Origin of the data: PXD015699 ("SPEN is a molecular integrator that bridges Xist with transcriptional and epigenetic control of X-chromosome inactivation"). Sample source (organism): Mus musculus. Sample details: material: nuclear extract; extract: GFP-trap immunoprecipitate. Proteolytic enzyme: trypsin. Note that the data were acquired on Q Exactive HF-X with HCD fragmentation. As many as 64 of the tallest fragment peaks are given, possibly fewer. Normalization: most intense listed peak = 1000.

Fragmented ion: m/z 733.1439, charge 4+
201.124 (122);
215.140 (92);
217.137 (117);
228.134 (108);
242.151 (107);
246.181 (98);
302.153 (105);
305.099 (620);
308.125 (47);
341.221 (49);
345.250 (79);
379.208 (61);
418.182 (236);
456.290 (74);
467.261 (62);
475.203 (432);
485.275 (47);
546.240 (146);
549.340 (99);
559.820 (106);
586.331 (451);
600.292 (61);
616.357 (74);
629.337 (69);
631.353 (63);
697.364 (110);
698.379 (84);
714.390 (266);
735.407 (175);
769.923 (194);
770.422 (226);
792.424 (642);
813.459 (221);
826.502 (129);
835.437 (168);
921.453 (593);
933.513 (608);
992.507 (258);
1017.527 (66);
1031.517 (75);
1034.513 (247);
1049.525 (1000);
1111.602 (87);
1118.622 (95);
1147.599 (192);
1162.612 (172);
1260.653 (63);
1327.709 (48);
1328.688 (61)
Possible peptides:
1. SPLGGPDPAELLLMGSYLGKPGPPEPALR: 90%
Mods: none; Formula: C133H213N33O39S; Calculated mass: 2928.5419 Da; Precursor mass error: +1.6 ppm; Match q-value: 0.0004; From protein: Nuclear envelope pore membrane protein POM 121 (Pom121, Q8K3Z9); Position in protein: 116-144
Identified fragments:
* 933.513 = y9
* 1034.513 = b11
* 770.422 = y15 2+ isotope
* 769.923 = y15 2+
* 1147.599 = b12
* 835.437 = y16 2+
* 559.820 = y11 2+
* 1118.622 = y11
* 456.290 = y4
* 616.357 = y12 2+
* 467.261 = y9 2+